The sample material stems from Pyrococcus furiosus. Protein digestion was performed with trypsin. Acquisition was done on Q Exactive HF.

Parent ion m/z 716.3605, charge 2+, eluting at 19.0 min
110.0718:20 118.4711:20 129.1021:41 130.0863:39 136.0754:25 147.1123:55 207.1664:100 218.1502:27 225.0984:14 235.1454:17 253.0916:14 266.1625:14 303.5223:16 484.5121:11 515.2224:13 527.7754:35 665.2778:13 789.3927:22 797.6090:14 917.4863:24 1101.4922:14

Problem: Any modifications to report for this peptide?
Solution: Negative.

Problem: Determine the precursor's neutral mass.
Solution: That works out to 1430.706 Da: (m/z − 1.00728) × 2.

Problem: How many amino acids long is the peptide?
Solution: Residues: 12.

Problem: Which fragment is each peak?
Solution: {"147.1123": "y1+ +K", "218.1502": "y2+ +A", "789.3927": "y7+", "917.4863": "y8+ +K", "527.7754": "y9++ +H", "515.2224": "b4+", "1101.4922": "b9+", "129.1021": "y1-H2O+", "130.0863": "y1-NH3+", "235.1454": "a2+", "225.0984": "DH-CO internal", "253.0916": "DH internal", "110.0718": "H immonium", "136.0754": "Y immonium"}

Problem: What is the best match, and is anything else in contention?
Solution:
1) VYDHKDVEDLAK (99%)

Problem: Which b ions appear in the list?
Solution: b4 and b9.

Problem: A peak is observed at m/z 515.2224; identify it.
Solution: You are looking at b4+ at m/z 515.2224, which corresponds to the first 4 residues (VYDH), charge 1+.